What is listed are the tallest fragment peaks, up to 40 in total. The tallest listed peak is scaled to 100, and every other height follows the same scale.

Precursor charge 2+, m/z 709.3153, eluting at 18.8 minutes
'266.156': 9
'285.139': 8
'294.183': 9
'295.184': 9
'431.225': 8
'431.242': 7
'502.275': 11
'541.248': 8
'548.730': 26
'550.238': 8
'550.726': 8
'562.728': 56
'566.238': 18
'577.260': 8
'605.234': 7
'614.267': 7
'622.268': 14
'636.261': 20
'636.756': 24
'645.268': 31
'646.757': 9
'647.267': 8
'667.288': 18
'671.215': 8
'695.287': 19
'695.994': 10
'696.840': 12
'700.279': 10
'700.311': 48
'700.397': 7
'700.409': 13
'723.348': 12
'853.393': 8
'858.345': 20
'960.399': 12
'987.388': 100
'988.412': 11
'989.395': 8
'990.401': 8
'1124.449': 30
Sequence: YMRDEYEHFK
Match confidence: 0.99
PTMs: none
Formula: C64H88N16O19S
Calculated mass: 1416.6132 Da
Matched intensity: 54%
Bond coverage: 6 of 9
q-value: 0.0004
Residues whose order the peaks leave open: Y1-D4
Identified fragments: {"294.183": "y(2)", "431.242": "y(3)", "562.728": "b(8)++", "566.238": "b(4)", "636.261": "b(9)++", "667.288": "a(5)", "695.287": "b(5)", "700.311": "parent-H2O++", "723.348": "y(5)", "858.345": "b(6)", "987.388": "b(7)", "1124.449": "b(8)"}

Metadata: The specimen is from Adineta vaga. The sample: material: whole animal soluble protein extract. Digestion protease: trypsin. For these measurements the instrument was timsTOF Pro.